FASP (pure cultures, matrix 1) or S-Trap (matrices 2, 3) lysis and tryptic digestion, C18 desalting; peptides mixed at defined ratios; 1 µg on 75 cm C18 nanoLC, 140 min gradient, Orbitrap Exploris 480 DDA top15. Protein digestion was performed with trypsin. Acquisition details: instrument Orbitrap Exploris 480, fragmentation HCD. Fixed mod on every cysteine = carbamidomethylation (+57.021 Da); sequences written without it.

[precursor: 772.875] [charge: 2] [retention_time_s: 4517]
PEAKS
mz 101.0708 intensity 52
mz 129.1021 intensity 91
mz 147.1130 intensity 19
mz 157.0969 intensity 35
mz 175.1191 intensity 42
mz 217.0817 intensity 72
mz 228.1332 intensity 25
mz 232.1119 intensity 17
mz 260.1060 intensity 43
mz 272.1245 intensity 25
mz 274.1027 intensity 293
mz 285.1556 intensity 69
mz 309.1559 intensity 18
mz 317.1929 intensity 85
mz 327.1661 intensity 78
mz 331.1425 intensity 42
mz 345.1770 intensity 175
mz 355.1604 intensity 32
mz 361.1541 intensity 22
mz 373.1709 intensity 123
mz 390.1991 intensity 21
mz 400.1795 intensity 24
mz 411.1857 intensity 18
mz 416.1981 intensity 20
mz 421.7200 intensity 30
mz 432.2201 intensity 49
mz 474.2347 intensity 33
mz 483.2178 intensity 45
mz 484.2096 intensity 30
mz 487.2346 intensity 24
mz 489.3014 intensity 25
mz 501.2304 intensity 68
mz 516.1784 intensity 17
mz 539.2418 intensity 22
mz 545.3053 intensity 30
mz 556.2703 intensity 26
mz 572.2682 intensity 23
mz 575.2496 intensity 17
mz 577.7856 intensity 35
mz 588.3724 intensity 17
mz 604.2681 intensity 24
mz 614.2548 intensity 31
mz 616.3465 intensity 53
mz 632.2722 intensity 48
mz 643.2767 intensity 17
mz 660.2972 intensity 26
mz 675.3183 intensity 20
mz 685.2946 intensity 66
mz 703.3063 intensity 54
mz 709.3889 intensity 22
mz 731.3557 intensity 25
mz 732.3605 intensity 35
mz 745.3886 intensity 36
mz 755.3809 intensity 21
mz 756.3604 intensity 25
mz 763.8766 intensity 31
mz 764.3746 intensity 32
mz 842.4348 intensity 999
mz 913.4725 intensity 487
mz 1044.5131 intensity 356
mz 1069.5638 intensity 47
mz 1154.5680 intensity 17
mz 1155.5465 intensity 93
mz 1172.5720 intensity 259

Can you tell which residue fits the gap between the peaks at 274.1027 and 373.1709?
Observed difference: 99.0682. Matching residue: valine (V). Residue mass: 99.0684.

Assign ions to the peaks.
immonium Q 101.0708; int. GV-CO 129.1021; int. GV 157.0969; y1 175.1191; b2 217.0817; int. VQ 228.1332; int. QM-CO 232.1119; int. QM 260.1060; int. DGV 272.1245; b3 274.1027; int. GVQ 285.1556; y3 317.1929; int. QMA 331.1425; a4 345.1770; b4-H2O 355.1604; b4 373.1709; int. DGVQ 400.1795; int. GVQM 416.1981; y8^2+ 421.7200; y4 432.2201; b5-H2O 483.2178; b5 501.2304; y5 545.3053; y11-H2O^2+ 577.7856; b6-H2O 614.2548; y6 616.3465; b6 632.2722; b7-H2O 685.2946; b7 703.3063; y7 745.3886; y8 842.4348; y9 913.4725; y10 1044.5131; y11-H2O 1154.5680; y11-NH3 1155.5465; y11 1172.5720

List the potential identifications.
TDGVQMAPEAIDAAR
Match confidence: 0.99
Other contenders: none

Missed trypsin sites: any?
It has none.